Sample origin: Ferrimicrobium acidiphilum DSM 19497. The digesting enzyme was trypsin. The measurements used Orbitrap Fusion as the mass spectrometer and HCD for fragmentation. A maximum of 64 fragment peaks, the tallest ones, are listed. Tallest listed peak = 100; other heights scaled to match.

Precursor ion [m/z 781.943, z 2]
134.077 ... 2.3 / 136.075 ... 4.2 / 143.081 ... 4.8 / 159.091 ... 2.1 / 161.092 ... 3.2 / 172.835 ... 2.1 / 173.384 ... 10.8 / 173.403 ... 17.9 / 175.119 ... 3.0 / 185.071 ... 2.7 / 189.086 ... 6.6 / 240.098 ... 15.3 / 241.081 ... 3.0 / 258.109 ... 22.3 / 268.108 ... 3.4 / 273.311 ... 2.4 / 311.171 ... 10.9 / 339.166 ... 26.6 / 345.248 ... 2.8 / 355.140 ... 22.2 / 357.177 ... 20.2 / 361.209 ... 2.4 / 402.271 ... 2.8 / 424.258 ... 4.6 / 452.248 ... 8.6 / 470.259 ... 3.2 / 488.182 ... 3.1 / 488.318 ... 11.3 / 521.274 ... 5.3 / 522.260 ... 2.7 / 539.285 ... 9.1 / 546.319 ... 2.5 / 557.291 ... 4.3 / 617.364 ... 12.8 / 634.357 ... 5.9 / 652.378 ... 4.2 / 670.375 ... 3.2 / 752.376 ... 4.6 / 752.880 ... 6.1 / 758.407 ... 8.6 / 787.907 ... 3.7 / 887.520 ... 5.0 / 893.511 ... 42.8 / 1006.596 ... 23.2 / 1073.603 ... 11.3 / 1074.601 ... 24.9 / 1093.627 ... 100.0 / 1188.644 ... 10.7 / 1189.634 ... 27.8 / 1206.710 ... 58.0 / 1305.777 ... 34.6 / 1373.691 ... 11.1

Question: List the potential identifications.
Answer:
* EQVISLLYESLLR (prob. 0.99)

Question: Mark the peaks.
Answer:
imm. Y 136.075
y1 175.119
b2-H2O 240.098
b2-NH3 241.081
b2 258.109
b3-H2O 339.166
b3 357.177
b4-H2O 452.248
b4 470.259
y4 488.318
b5-H2O 539.285
b5 557.291
y5 617.364
b6 670.375
y7 893.511
y8 1006.596
y9 1093.627
y10 1206.710
y11 1305.777

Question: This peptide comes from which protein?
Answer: Transcription antitermination protein NusB (nusB, A0A0D8FU72), residues 19 to 31.

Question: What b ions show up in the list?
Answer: b2, b3, b4, b5 and b6.

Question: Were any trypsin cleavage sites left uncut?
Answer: The peptide contains none.

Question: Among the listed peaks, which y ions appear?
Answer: y1, y4, y5, y7, y8, y9, y10 and y11.